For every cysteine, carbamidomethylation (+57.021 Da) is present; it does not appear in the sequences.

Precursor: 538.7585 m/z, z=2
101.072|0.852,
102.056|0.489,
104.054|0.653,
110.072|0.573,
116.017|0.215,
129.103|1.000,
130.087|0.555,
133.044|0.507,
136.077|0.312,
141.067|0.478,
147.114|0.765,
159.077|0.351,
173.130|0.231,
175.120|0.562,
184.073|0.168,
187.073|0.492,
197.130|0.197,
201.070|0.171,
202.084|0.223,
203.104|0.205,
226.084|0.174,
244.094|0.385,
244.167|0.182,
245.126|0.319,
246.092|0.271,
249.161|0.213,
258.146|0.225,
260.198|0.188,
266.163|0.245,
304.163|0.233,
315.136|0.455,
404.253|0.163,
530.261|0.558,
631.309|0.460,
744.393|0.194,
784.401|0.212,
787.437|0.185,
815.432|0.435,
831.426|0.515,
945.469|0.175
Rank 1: MNSLTPEER
Conf.: near certain, 99%
Chemical formula: C43H73N13O17S
Calculated mass: 1075.4968 Da
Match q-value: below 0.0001
Protein match: 1,3-beta-glucan synthase (GSC1, A0A1D8PCT0)
Protein positions: 295-303
Species: Candida albicans
Precursor neutral mass: 1075.502 Da
Residues whose order the peaks leave open: P6-E7
Peak annotations:
101.072|0.852 "none",
102.056|0.489 "immonium E",
104.054|0.653 "immonium M",
110.072|0.573 "none",
116.017|0.215 "none",
129.103|1.000 "none",
130.087|0.555 "none",
133.044|0.507 "none",
136.077|0.312 "none",
141.067|0.478 "none",
147.114|0.765 "none",
159.077|0.351 "none",
173.130|0.231 "none",
175.120|0.562 "y1+",
184.073|0.168 "none",
187.073|0.492 "none",
197.130|0.197 "none",
201.070|0.171 "none",
202.084|0.223 "none",
203.104|0.205 "none",
226.084|0.174 "none",
244.094|0.385 "none",
244.167|0.182 "none",
245.126|0.319 "none",
246.092|0.271 "b2+",
249.161|0.213 "none",
258.146|0.225 "none",
260.198|0.188 "none",
266.163|0.245 "none",
304.163|0.233 "y2+",
315.136|0.455 "none",
404.253|0.163 "none",
530.261|0.558 "y4+",
631.309|0.460 "y5+",
744.393|0.194 "y6+",
784.401|0.212 "none",
787.437|0.185 "none",
815.432|0.435 "none",
831.426|0.515 "y7+",
945.469|0.175 "y8+"

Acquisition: Sample origin: Candida albicans. Experimental condition: material: isolated mitochondria; extract: FASP trypsin digest. Proteins were cut into peptides with trypsin. Spectra were recorded on LTQ Orbitrap Elite using HCD fragmentation.